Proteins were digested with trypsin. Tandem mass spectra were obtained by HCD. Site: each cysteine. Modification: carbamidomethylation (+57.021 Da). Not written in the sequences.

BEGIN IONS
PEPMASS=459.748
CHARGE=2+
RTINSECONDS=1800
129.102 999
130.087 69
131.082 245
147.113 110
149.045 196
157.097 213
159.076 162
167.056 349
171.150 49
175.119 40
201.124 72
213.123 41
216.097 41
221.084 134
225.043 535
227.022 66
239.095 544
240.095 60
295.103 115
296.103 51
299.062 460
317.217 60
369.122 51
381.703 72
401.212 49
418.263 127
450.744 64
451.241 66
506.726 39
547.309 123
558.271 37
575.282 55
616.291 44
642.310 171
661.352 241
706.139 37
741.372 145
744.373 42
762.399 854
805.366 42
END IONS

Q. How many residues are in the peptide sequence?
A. 9 residues long.

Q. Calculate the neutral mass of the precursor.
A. With 1.00728 as the proton mass, (m/z − 1.00728) × 2 = 917.481 Da.

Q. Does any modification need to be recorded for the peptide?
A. Yes, it is modified: deamidation on Q5.

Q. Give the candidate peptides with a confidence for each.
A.
- GVTNQ[Deamidated]TGLK (98%)

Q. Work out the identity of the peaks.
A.
129.102,a_2
130.087,y_1-NH3
131.082,int TG-CO
147.113,y_1
157.097,b_2
159.076,int TG
201.124,y_4-NH3 2+
216.097,int TN
317.217,y_3
381.703,y_7 2+
418.263,y_4
450.744,precursor-H2O 2+
451.241,precursor-H2O 2+ 13C
547.309,y_5
661.352,y_6
762.399,y_7